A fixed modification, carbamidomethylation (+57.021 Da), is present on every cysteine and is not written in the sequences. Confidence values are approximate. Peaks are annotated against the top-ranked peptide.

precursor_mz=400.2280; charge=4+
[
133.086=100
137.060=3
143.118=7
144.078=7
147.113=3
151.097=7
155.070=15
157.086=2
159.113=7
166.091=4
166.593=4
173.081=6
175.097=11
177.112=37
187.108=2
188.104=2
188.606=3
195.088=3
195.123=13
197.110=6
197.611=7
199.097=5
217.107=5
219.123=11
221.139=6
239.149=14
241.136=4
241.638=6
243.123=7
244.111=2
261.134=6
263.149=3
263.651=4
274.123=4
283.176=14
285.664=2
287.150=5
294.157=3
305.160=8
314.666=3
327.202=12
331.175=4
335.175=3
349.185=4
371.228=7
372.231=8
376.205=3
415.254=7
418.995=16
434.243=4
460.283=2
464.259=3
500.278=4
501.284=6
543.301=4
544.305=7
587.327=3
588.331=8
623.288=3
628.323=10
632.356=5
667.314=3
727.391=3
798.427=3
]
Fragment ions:
y1 +K	147.11
y3 +GM	335.18
y4 +V	434.24
y6 +GH	628.32
y6(2+)	314.67
y7 +V	727.39
y8 +A	798.43
b4	501.28
Top hit: KVLCLSVAVGHVGMK
Confidence in the match: highly likely
Modified residues: only the fixed ones; Formula: C70H124N20O18S2; Theoretical neutral mass: 1596.8844 Da; Mass error: -0.9 ppm; Bond coverage: 7 of 14; Protein match: Large ribosomal subunit protein uL1 (RpL10Ab, Q9VTP4); Protein positions: 161-175; Protein's organism: Drosophila melanogaster; Measured neutral mass: 1596.883 Da

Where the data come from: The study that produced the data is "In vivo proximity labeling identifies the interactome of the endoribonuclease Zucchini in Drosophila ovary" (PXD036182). Source species: Drosophila melanogaster. Conditions of this sample: material: ovary; extract: streptavidin-enriched biotinylated peptides. Protein digestion was performed with trypsin. Fragmentation: HCD; instrument: Orbitrap Eclipse.